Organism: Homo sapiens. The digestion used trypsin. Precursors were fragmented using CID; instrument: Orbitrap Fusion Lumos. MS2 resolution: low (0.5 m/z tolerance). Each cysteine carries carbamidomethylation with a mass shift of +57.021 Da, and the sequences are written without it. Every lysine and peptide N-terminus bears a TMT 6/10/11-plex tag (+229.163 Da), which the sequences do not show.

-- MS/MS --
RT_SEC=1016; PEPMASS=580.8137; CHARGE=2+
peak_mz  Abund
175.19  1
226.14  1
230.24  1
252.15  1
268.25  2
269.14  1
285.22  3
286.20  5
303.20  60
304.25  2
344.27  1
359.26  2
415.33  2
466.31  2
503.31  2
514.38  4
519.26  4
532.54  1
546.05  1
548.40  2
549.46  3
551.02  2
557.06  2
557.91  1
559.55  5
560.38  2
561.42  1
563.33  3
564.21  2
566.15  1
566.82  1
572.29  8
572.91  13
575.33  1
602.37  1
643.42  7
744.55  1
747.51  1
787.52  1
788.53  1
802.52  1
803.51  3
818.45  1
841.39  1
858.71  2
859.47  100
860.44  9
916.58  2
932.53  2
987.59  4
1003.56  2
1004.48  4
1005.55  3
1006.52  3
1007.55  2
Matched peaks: no ion series assigned
First choice: EGSVGQQAR, 70%